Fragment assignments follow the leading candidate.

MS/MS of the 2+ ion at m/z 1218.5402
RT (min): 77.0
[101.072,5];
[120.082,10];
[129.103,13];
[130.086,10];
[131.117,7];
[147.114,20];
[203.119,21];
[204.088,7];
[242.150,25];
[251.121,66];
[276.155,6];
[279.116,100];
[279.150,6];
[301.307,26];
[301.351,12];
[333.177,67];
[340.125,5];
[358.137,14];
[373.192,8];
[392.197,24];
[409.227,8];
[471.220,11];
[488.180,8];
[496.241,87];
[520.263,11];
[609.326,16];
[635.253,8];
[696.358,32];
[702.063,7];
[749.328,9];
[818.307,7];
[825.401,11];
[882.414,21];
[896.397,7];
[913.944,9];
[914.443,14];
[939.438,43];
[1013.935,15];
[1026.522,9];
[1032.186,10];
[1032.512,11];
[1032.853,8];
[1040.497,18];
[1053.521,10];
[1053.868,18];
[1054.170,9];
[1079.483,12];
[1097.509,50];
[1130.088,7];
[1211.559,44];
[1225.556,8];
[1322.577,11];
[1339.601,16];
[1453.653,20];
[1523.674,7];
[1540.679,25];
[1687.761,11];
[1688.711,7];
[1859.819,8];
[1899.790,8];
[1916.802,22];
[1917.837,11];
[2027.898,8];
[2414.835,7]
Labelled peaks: 147.114 is y(1), 276.155 is y(2), 333.177 is y(3), 496.241 is y(4), 609.326 is y(5), 696.358 is y(6), 825.401 is y(7), 882.414 is y(8), 939.438 is y(9), 1040.497 is y(10), 1097.509 is y(11), 1211.559 is y(12), 1339.601 is y(13), 1453.653 is y(14), 1540.679 is y(15), 1687.761 is y(16), 1859.819 is y(18), 1916.802 is y(19), 1079.483 is y(21)²⁺, 279.116 is b(2), 392.197 is b(3), 520.263 is b(4), 749.328 is b(7), 896.397 is b(8), 129.103 is y(1)-H2O, 130.086 is y(1)-NH3, 1322.577 is y(13)-NH3, 1523.674 is y(15)-NH3, 1899.790 is y(19)-NH3, 2027.898 is y(20)-NH3, 1013.935 is y(20)-H2O²⁺, 251.121 is a(2), 242.150 is internal-IQ, 358.137 is internal-QGGD, 373.192 is internal-MIQ, 101.072 is immonium Q, 120.082 is immonium F
Rank 1: FMIQGGDFSNQNGTGGESIYGEK - high
Molecular formula: C104H154N28O38S
Theoretical neutral mass: 2435.0700 Da
Precursor error: -1.7 ppm
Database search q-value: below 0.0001
Neutral mass: 2435.066 Da
Stretches of unproven order: F1-M2, G6-D7

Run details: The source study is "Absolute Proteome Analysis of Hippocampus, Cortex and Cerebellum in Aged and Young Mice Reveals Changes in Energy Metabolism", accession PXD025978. Source species: Mus musculus. The digesting enzyme was trypsin. Fragment spectra were generated by HCD and measured on Q Exactive HF.